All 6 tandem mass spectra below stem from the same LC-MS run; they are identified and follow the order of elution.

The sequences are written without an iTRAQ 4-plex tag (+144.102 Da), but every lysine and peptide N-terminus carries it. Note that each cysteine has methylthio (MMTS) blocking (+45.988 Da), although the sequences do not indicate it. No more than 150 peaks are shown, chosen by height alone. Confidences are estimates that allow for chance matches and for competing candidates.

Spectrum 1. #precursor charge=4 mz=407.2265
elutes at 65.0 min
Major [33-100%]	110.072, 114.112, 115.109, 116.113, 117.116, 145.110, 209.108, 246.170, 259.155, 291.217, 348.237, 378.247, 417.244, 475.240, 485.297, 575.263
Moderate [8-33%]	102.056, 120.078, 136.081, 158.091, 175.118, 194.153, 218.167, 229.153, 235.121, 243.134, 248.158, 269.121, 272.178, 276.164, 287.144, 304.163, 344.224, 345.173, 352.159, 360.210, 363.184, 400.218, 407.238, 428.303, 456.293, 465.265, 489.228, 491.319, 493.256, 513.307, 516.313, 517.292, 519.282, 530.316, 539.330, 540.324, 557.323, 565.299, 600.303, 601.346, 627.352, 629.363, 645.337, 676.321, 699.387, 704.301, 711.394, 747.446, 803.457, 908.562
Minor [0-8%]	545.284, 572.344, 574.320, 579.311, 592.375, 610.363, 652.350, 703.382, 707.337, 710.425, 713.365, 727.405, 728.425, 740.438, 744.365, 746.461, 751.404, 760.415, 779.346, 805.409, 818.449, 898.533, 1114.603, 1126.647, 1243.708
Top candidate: NFSIIAHVDHGK
Confidence: firm, 99%
Alternatives: none
Ions assigned: 110.07: Imm-H, 114.11: reporter, 115.11: reporter, 116.11: reporter, 117.12: reporter, 145.11: tag ion, 259.16: b1+, 291.22: y1+, 348.24: y2+, 465.27: a3+, 475.24: b3-H2O+, 485.30: y3+, 493.26: b3+, 699.39: y5+, 818.45: y6-H2O+

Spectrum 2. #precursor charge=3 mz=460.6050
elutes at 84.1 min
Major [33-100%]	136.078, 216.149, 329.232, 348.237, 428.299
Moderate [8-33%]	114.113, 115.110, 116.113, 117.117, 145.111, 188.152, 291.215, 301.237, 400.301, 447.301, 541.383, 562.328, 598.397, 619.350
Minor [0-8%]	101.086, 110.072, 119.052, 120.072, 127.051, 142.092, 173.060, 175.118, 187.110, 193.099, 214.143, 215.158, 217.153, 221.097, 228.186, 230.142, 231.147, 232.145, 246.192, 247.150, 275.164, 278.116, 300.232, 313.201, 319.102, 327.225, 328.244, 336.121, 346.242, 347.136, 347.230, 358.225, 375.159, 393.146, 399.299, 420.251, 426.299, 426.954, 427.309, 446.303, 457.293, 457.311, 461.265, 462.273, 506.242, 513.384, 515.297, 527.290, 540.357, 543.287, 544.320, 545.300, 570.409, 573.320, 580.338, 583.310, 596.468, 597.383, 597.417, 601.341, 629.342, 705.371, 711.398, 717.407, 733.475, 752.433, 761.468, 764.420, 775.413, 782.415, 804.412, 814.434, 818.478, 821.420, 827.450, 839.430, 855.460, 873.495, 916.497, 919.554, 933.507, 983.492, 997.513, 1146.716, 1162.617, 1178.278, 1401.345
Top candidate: ALVLGYGDVGK
Confidence: firm, 99%
Alternatives: none
Ions assigned: 114.11: reporter, 115.11: reporter, 116.11: reporter, 117.12: reporter, 136.08: Imm-Y, 188.15: a1+, 216.15: b1+, 217.15: b1+ isotope, 291.22: y1+, 301.24: a2+, 329.23: b2+, 348.24: y2+, 400.30: a3+, 428.30: b3+, 447.30: y3+, 513.38: a4+, 541.38: b4+, 544.32: y4-H2O+, 545.30: y4-NH3+, 562.33: y4+, 570.41: a5+, 598.40: b5+, 601.34: y5-H2O+, 619.35: y5+, 733.48: a6+, 761.47: b6+, 782.42: y6+, 818.48: b7+, 821.42: y7-H2O+, 839.43: y7+, 933.51: b8+

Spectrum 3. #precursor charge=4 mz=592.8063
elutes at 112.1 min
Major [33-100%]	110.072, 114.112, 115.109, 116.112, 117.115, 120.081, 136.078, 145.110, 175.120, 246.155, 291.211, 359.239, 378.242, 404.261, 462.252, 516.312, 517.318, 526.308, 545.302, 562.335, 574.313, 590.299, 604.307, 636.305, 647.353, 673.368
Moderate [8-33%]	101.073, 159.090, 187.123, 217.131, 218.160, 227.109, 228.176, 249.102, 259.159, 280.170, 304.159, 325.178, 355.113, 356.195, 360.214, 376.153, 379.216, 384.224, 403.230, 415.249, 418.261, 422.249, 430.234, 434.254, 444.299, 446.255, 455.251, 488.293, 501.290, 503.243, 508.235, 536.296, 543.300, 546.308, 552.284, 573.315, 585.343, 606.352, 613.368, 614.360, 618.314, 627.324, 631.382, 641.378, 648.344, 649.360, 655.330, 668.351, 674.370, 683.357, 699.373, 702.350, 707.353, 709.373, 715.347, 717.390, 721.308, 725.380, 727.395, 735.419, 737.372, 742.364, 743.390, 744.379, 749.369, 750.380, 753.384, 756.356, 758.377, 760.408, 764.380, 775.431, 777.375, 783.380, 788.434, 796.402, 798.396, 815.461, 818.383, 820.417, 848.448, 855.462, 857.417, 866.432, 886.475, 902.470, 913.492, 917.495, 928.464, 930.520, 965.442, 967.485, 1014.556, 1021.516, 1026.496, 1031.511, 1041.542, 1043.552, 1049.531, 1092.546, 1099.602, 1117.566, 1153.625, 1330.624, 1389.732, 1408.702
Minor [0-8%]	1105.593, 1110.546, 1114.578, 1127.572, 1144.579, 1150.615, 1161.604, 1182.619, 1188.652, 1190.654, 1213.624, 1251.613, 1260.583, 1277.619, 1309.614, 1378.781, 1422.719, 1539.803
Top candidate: TLWQPGTDHAGIATQMLVER
Confidence: good, 90%
Alternatives: none
Ions assigned: 110.07: Imm-H, 114.11: reporter, 115.11: reporter, 116.11: reporter, 117.12: reporter, 145.11: tag ion, 159.09: Imm-W, 175.12: y1+, 218.16: a1+, 246.16: b1+, 304.16: y2+, 359.24: b2+, 403.23: y3+, 516.31: y4+, 517.32: a3+, 647.35: y5+, 673.37: b4+, 674.37: b4+ isotope, 702.35: b12-H2O++, 758.38: y6-NH3+, 1026.50: b8-NH3+, 1043.55: y9-NH3+, 1099.60: y10-H2O+, 1188.65: y11+, 1251.61: b10+, 1422.72: y13-H2O+

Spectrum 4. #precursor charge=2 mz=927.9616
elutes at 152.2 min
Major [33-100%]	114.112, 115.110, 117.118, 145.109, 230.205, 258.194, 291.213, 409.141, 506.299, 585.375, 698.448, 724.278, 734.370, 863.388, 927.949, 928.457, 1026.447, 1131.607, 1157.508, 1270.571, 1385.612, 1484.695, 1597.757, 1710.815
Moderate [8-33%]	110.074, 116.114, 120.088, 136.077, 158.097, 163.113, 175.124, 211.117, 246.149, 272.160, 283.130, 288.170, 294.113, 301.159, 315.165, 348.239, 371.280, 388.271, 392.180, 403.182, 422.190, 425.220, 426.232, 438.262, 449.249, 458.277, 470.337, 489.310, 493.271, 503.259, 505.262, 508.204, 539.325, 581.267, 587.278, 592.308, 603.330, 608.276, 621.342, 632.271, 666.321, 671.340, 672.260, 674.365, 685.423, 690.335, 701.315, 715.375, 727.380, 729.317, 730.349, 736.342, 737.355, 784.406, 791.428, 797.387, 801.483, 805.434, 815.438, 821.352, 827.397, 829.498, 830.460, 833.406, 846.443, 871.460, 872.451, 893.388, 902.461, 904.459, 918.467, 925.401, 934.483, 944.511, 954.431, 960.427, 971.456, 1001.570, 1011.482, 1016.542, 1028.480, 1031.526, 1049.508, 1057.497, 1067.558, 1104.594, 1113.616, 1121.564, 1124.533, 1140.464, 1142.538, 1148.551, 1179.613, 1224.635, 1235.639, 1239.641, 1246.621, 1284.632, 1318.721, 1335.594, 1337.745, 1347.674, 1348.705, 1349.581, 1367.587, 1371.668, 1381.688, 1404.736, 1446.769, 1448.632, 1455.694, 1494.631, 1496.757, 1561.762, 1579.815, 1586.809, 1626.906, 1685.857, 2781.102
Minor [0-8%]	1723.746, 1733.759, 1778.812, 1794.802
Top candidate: LIVDLMYEGGISNMR
Confidence: firm, 99%
Alternatives: none
Ions assigned: 114.11: reporter, 115.11: reporter, 116.11: reporter, 117.12: reporter, 136.08: Imm-Y, 145.11: tag ion, 258.19: b1+, 315.17: internal-ISN, 371.28: b2+, 403.18: y3-NH3+, 470.34: b3+, 585.38: b4+, 698.45: b5+, 734.37: y7+, 829.50: b6+, 863.39: y8+, 1026.45: y9+, 1140.46: y10-NH3+, 1157.51: y10+, 1235.64: b10+, 1270.57: y11+, 1348.71: b11+, 1367.59: y12-H2O+, 1385.61: y12+, 1484.70: y13+, 1597.76: y14+

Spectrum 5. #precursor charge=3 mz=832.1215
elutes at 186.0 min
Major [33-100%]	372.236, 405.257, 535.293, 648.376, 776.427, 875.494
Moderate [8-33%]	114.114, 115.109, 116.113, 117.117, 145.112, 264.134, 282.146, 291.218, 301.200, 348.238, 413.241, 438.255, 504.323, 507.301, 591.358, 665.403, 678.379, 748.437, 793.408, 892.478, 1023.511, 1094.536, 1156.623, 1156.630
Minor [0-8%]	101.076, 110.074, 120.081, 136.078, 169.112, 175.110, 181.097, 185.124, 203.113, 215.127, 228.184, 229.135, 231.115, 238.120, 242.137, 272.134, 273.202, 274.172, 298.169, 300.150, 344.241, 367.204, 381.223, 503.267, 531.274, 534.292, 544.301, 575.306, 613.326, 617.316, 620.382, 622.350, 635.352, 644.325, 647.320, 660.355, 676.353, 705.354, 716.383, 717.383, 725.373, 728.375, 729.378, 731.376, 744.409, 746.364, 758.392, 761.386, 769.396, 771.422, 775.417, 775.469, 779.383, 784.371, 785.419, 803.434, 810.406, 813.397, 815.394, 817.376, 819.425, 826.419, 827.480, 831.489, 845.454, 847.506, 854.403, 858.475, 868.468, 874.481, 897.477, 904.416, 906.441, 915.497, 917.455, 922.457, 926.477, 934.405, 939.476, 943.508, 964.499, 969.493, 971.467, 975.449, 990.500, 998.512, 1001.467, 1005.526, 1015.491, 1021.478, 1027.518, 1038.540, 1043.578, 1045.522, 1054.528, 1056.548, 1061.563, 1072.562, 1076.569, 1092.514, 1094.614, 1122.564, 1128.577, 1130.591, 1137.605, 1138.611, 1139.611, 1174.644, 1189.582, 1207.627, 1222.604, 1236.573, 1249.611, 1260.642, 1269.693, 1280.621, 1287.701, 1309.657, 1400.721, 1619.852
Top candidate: GVAYIQVPTTLLAMVDSSVGGK
Confidence: firm, 99%
Alternatives: none
Ions assigned: 114.11: reporter, 115.11: reporter, 116.11: reporter, 117.12: reporter, 136.08: Imm-Y, 231.12: internal-MV, 273.20: a2+, 291.22: y1+, 300.15: internal-PTT, 301.20: b2+, 344.24: a3+, 348.24: y2+, 372.24: b3+, 405.26: y3+, 503.27: y9-H2O++, 504.32: y4+, 507.30: a4+, 535.29: b4+, 591.36: y5+, 620.38: a5+, 648.38: b5+, 678.38: y6+, 748.44: a6+, 775.42: y7-H2O+, 776.43: b6+, 793.41: y7+, 847.51: a7+, 858.48: b7-NH3+, 874.48: y8-H2O+, 875.49: b7+, 892.48: y8+, 915.50: y17-NH3++, 1023.51: y9+, 1076.57: y10-H2O+, 1094.54: y10+, 1138.61: y21-NH3++, 1156.63: b10-H2O+, 1174.64: b10+, 1207.63: y11+, 1269.69: b11-H2O+, 1619.85: y15+

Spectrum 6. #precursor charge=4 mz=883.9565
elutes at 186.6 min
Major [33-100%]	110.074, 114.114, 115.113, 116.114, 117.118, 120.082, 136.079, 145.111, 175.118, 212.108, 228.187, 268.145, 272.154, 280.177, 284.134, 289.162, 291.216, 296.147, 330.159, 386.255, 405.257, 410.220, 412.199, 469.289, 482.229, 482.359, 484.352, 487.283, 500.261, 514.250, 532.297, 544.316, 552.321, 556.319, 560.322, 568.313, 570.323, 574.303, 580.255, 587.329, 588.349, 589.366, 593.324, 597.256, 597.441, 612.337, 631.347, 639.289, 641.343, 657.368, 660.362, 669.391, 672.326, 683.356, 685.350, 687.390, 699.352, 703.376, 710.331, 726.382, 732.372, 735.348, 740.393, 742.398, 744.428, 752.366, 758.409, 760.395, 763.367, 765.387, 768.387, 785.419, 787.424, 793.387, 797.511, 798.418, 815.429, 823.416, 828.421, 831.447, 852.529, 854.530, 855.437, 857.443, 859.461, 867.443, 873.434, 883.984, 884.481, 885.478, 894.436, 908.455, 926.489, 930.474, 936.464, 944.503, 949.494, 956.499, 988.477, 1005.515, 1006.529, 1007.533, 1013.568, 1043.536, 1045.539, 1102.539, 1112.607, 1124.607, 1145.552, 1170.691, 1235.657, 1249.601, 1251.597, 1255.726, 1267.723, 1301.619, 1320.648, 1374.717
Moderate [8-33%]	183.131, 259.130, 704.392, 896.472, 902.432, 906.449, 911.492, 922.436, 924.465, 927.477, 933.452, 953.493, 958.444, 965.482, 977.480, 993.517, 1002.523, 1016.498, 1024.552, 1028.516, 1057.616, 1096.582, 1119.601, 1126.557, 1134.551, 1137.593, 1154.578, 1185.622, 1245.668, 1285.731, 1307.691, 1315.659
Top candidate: GLATTVGDEGGFAPNLPSNEAALELLM[Oxidation]DAINK
Confidence: good, 90%
Alternatives: none
Ions assigned: 114.11: reporter, 115.11: reporter, 116.11: reporter, 117.12: reporter, 120.08: Imm-F, 291.22: y1+, 386.26: b3+, 405.26: y2+, 469.29: b4-H2O+, 588.35: b5+, 589.37: y4+, 660.36: y10++, 669.39: b6-H2O+, 687.39: y5-NH3+, 704.39: y5+, 744.43: b7+, 787.42: y13-NH3++, 859.46: b8+, 896.47: y15++, 936.46: y16-NH3++, 1045.54: b10+, 1102.54: b11+, 1235.66: y22-H2O++, 1249.60: b12+, 1255.73: y10-CH4SO+, 1320.65: b13+
Likely also present: LLILAEGPEISAEEVEGALGLDNR/3 at m/z 884.81, with 175.12: y1+, 289.16: y2+, 597.44: b4+, 758.41: y7+, 815.43: y8+, 1043.54: y10+, 1301.62: y12+

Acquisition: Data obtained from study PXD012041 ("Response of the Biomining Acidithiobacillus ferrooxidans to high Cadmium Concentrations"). Species sampled: Acidithiobacillus ferrooxidans ATCC 53993. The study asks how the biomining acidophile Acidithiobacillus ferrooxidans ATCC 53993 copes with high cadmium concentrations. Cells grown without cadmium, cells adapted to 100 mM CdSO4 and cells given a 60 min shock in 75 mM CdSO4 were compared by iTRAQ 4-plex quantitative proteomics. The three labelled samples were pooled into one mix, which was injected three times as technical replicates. Conditions of this sample: strain: ATCC 53993; material: cells; itraq mix: control (114), adapted to 100 mM CdSO4 (115), 60 min shock in 75 mM CdSO4 (116). Protease for the digest: trypsin. These spectra were measured on TripleTOF 5600.